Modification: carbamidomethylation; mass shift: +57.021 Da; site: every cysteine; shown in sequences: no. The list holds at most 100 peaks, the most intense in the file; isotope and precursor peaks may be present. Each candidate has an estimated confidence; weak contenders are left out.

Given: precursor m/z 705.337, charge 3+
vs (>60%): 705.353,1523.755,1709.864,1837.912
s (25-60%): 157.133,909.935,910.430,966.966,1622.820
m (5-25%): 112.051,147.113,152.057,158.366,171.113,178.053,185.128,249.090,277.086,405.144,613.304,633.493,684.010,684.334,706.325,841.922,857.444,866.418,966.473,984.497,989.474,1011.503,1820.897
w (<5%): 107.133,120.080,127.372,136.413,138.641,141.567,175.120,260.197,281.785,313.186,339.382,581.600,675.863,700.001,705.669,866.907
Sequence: M[+15.9949]EQSVANLVDMRDVSFTR - probable
Mods: oxidation on M1
Taxon: Escherichia coli
Observed mass: 2112.989 Da
Peak annotations:
mz,ion
120.080,F immonium
171.113,internal VA
175.120,y_1
249.090,a_2
277.086,b_2
405.144,b_3
613.304,y_10++
684.010,parent-CH4SO+++
1011.503,y_8
1523.755,y_13
1622.820,y_14
1709.864,y_15
1820.897,y_16-NH3
1837.912,y_16

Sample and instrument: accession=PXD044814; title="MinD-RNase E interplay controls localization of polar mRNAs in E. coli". The analysed material came from Escherichia coli. Sample conditions: strain: chi1488 (minicell-producing); material: minicells (cell poles); extract: anti-GFP pull-down of MS2-GFP-bound RNA, on-bead tryptic digest. The protease used was trypsin. Recorded on Q Exactive Plus. Processing: isotope clusters collapsed and converted to charge 1; other peaks left as measured.